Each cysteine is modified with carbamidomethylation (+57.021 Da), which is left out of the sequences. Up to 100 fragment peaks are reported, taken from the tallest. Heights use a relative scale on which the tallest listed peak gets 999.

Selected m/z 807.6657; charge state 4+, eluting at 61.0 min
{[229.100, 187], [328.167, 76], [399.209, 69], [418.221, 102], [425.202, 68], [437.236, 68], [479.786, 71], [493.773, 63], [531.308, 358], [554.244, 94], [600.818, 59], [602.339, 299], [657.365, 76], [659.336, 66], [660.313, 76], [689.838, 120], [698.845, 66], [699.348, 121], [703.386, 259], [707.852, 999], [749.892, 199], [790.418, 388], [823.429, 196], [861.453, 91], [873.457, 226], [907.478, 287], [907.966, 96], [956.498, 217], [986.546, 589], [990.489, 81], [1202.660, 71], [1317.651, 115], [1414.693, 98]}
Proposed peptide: no peptide assigned

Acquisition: Organism: Caulobacter vibrioides. Conditions of this sample: strain: NA1000 derivative; material: cells; extract: anti-FLAG co-immunoprecipitation after formaldehyde crosslinking. Enzyme: trypsin. Measured on Q Exactive Plus (HCD).